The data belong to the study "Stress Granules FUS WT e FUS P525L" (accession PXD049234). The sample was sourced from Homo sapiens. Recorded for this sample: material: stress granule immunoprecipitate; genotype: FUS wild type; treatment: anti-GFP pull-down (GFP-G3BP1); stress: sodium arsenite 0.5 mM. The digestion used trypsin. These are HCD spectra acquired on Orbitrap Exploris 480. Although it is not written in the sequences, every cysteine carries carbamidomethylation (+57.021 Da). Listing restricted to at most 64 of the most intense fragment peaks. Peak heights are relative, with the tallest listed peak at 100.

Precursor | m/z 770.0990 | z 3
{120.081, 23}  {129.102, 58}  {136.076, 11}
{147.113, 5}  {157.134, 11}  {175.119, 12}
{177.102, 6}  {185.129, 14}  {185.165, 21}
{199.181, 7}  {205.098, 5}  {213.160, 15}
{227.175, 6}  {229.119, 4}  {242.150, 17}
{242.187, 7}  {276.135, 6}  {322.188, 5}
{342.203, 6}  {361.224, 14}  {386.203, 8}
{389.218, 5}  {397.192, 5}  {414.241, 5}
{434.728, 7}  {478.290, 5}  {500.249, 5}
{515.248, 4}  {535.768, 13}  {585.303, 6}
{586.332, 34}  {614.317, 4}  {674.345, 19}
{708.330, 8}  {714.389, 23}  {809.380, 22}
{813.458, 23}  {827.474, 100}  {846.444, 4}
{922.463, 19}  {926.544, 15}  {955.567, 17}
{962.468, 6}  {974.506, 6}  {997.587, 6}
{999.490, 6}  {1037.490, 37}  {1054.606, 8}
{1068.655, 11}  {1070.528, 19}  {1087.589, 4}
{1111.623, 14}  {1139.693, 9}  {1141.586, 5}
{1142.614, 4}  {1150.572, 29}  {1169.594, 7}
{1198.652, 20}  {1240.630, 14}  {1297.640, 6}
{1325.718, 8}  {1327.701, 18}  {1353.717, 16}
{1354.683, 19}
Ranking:
* RVWTMPPMAVALKPVLQQSR - almost certain
PTMs: none | Elemental formula: C104H174N30O25S2 | Error: +1.9 ppm | Share of listed intensity explained: 38% | Backbone bonds with an ion: 10 of 19 | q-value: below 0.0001 | From protein: Centrobin (CNTROB, Q8N137) | Protein positions: 598-617
Labelled peaks: y(1) +R 175.119, y(7) 827.474, y(7)^2 414.241, y(8) +K 955.567, y(8)^2 478.290, y(9) +L 1068.655, y(10) +A 1139.693, b(5) 674.345, b(6)^2 +P 386.203, b(7)^2 +P 434.728, b(8) +M 999.490, b(8)^2 500.249, b(9) +A 1070.528, b(9)^2 535.768, b(10) +V 1169.594, b(10)^2 585.303, b(11) +A 1240.630, b(12) +L 1353.717, b(2)-NH3^2 120.081, a(12) 1325.718, int(AVA) 242.150, int(PPMA) 397.192